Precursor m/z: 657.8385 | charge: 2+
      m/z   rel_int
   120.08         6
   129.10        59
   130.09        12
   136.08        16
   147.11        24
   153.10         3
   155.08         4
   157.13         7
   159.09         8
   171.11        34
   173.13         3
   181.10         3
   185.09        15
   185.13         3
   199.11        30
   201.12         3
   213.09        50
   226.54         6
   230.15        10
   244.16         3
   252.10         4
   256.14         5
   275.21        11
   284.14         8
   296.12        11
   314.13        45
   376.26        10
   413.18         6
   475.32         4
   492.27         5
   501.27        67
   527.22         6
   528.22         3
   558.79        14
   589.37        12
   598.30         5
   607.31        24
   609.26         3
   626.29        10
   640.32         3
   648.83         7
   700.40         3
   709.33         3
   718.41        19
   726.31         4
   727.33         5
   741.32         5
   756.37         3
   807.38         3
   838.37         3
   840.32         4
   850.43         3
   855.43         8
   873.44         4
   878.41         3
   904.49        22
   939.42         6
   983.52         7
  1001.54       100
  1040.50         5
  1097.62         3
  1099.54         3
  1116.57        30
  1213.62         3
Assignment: TPDPWENVTKK
Confidence: firm, 99%
Not ruled out: none close
Mods: none | Chemical formula: C59H91N15O19 | Precursor error: +0.7 ppm | Cleavages seen: 10 of 10 | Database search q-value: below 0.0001 | Observed mass: 1313.662 Da | Order taken from the database: none
Ions assigned: 129.10 is y1-H2O; 130.09 is y1-NH3; 147.11 is y1; 159.09 is immonium W; 171.11 is a2; 173.13 is VT-CO internal; 181.10 is b2-H2O; 185.09 is PD-CO internal; 199.11 is b2; 201.12 is VT internal; 213.09 is PD internal; 230.15 is TK internal; 256.14 is PW-CO internal; 275.21 is y2; 284.14 is PW internal; 296.12 is b3-H2O; 314.13 is b3; 376.26 is y3; 413.18 is PWE internal; 475.32 is y4; 492.27 is y8-H2O++; 501.27 is y8++; 527.22 is PWEN internal; 558.79 is y9++; 589.37 is y5; 607.31 is y10++; 626.29 is PWENV internal; 648.83 is parent-H2O++; 700.40 is y6-H2O; 718.41 is y6; 726.31 is b6; 727.33 is PWENVT internal; 904.49 is y7; 939.42 is b8; 983.52 is y8-H2O; 1001.54 is y8; 1099.54 is y9-NH3; 1116.57 is y9; 1213.62 is y10

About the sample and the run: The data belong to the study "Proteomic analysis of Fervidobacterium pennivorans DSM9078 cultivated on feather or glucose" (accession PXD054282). The biological source of the sample is Fervidobacterium pennivorans DSM 9078. Sample details: strain: DSM 9078; genome: CP003260. Enzyme used for proteolysis: trypsin. Instrument used: Orbitrap Exploris 480.